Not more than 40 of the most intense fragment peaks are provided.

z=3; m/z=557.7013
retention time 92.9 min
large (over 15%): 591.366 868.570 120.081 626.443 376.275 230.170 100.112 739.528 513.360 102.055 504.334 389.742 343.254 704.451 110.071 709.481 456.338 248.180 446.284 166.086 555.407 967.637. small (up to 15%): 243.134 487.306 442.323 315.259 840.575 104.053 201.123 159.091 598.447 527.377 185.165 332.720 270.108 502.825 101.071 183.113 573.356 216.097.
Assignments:
376.275,y1 +K[TMT6plex]
504.334,y2 +Q
591.366,y3 +S
704.451,y4 +L
343.254,b1 +[TMT6plex]-L
456.338,b2 +I
513.360,b3 +G
626.443,b4 +L
739.528,b5 +L
868.570,b6 +E
967.637,b7 +V
487.306,y2-NH3
573.356,y3-H2O
315.259,a1
598.447,a4
840.575,a6
183.113,internal-LS-H2O
201.123,internal-LS
216.097,internal-SQ
243.134,internal-LE
101.071,Q immonium
102.055,E immonium
230.170,whole tag
Best hit: [TMT6plex]-LIGLLEVLSQK[TMT6plex] (very high, 99%)
Formula: C72[13C]8H141N15[15N]2O20
Error: +4.4 ppm
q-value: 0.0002
Neutral mass: 1670.082 Da
Order taken from the database: none

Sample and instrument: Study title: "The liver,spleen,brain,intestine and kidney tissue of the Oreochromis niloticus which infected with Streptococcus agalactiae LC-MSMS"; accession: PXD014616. Taxon: Oreochromis niloticus niloticus. Digestion enzyme: trypsin. Instrument and fragmentation method: Q Exactive, HCD.